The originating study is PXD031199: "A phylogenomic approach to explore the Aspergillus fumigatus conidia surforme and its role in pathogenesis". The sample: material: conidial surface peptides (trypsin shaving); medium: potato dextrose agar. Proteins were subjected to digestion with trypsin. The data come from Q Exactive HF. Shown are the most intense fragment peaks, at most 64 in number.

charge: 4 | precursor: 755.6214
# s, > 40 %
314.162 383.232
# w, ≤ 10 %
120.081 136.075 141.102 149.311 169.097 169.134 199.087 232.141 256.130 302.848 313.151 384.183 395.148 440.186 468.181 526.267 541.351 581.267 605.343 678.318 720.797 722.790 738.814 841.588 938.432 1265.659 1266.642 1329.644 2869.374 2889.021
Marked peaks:
- 120.08: F immonium
- 136.08: Y immonium
- 232.14: y2+
- 440.19: a4+
- 468.18: b4+
- 581.27: b5+
- 605.34: y5+
- 678.32: b6+
- 938.43: b8+
- 1265.66: y11-CH4SO+
- 1329.64: y11+
Suggested sequence: DTNHLPPYPAISPASEPDDFHILM[Oxidation]LGR (highly likely, 90%)
Chemical formula: C135H203N35O42S
Precursor error: +0.6 ppm
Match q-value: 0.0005
Source protein: Laccase abr2 (abr2, E9RBR0)
Residues: 392-418
Measured neutral mass: 3018.456 Da
Order not fixed by the main ion series: D1-H4, P7-Y8, P9-E16, P17-I22, L23-L25, G26-R27